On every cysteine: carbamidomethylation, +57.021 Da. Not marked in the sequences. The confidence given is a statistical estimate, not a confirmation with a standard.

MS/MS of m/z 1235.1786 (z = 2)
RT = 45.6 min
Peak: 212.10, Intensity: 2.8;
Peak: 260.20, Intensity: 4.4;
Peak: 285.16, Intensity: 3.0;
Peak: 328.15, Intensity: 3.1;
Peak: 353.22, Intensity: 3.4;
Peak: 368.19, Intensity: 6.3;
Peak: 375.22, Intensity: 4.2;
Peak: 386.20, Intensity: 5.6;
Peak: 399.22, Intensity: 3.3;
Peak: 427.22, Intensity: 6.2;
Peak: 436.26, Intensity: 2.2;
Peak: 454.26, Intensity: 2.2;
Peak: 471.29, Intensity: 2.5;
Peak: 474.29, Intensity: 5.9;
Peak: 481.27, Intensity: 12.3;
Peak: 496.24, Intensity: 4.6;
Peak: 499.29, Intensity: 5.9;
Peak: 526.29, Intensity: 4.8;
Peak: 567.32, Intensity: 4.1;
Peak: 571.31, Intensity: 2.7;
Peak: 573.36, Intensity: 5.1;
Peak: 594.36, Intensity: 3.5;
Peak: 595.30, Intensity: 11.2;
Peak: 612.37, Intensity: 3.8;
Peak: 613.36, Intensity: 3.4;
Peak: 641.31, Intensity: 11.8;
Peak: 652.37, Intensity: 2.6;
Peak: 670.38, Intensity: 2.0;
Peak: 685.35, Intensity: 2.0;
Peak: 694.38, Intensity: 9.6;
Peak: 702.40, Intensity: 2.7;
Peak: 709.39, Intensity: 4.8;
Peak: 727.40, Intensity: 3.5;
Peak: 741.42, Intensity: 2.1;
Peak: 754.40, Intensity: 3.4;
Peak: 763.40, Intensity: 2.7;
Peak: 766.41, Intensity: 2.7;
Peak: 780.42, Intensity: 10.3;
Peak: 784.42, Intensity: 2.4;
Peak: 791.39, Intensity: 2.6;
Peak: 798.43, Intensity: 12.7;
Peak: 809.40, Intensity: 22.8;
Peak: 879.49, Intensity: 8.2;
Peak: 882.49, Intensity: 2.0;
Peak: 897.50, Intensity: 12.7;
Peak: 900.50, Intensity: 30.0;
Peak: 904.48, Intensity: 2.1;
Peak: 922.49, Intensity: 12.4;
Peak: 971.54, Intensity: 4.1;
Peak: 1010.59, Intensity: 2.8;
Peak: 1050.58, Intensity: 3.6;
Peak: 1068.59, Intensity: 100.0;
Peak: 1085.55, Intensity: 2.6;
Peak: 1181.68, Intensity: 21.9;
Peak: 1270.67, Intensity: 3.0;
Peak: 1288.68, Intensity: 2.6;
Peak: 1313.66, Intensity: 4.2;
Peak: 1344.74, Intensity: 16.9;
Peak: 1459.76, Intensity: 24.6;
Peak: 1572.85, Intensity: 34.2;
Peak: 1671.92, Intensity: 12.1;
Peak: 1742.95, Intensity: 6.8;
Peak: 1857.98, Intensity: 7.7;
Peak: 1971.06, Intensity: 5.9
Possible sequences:
  GVQTLLDAVIDYLPAPTEVVDIK (0.99)
Molecular formula: C113H185N25O36; Precursor mass error: +0.5 ppm; Protein: Elongation factor G (fusA, P56002); Position in protein: 267-289; Organism: Helicobacter pylori; Neutral mass: 2468.343 Da; Order not shown by the fragments: G1-Q3, P16-T17, I22-K23
Peak annotations: 260.20 y2; 285.16 b3; 328.15 internal-PTE; 368.19 b4-H2O; 375.22 y3; 386.20 b4; 399.22 internal-LDAV; 427.22 internal-PTEV; 471.29 a5; 474.29 y4; 481.27 b5-H2O; 496.24 internal-PAPTE; 499.29 b5; 526.29 internal-PTEVV; 573.36 y5; 594.36 b6-H2O; 595.30 internal-PAPTEV; 612.37 b6; 641.31 internal-PTEVVD; 702.40 y6; 709.39 b7-H2O; 727.40 b7; 780.42 b8-H2O; 798.43 b8; 879.49 b9-H2O; 882.49 y8-H2O; 897.50 b9; 900.50 y8; 971.54 y9; 1010.59 b10; 1050.58 y10-H2O; 1068.59 y10; 1181.68 y11; 1270.67 b12-H2O; 1288.68 b12; 1344.74 y12; 1459.76 y13; 1572.85 y14; 1671.92 y15; 1742.95 y16; 1857.98 y17; 1971.06 y18

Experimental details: Sample details: organism: Helicobacter pylori. The proteins were cleaved with trypsin.